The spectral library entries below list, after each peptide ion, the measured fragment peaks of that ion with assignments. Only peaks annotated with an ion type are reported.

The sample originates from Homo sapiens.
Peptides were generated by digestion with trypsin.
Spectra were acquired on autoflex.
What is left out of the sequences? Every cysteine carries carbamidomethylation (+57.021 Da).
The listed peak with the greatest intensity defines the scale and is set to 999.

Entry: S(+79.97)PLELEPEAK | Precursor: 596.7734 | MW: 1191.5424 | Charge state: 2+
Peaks
> 199.109 27 (internal EP-CO)
> 227.100 39 (internal EP)
> 280.164 197 (b3-H3PO4)
> 298.136 59 (internal PEA)
> 350.145 23 (a3)
> 378.141 55 (b3)
> 409.211 78 (b4-H3PO4)
> 444.243 296 (y4)
> 464.761 23 (y8²⁺)
> 507.181 76 (b4)
> 513.276 222 (y9²⁺)
> 547.787 999 (prec-H3PO4²⁺)
> 555.274 48 (y5-H2O)
> 573.289 122 (y5)
> 651.336 148 (b6-H3PO4)
> 686.364 240 (y6)
> 797.399 91 (y7-H2O)
> 815.409 710 (y7)
> 877.427 64 (b8-H3PO4)
> 928.498 178 (y8)
> 948.465 33 (b9-H3PO4)
Est. probability: 99%

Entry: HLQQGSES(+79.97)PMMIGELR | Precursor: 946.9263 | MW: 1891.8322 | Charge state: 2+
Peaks
> 223.152 65 (a2)
> 251.149 162 (b2)
> 288.203 97 (y2)
> 361.200 292 (b3-H2O)
> 379.205 201 (b3)
> 417.247 73 (y3)
> 474.265 294 (y4)
> 507.265 172 (b4)
> 539.243 66 (b10-H3PO4²⁺)
> 546.274 58 (b5-H2O)
> 564.289 116 (b5)
> 587.347 387 (y5)
> 651.318 161 (b6)
> 718.390 122 (y6)
> 780.357 145 (b7)
> 849.382 521 (b8-H3PO4)
> 897.930 999 (prec-H3PO4²⁺)
> 937.918 99 (prec-H2O²⁺)
> 938.415 206 (prec-NH3²⁺)
> 1015.503 67 (y9-H3PO4)
> 1144.545 56 (y10-H3PO4)
> 1386.574 63 (y12)
> 1387.570 104 (y12 iso1)
> 1497.602 98 (y13-NH3)
Est. probability: 99%

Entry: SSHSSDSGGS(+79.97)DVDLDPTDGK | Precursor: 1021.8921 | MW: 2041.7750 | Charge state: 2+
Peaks
> 319.158 116 (y3)
> 399.161 96 (b4)
> 420.207 131 (y4)
> 517.258 999 (y5)
> 601.216 158 (b6)
> 632.286 262 (y6)
> 660.259 109 (a7)
> 688.249 93 (b7)
> 745.372 206 (y7)
> 871.323 119 (b10-H3PO4)
> 934.869 158 (y18²⁺)
> 972.899 927 (prec-H3PO4²⁺)
> 1013.385 126 (prec-NH3²⁺)
Est. probability: 95%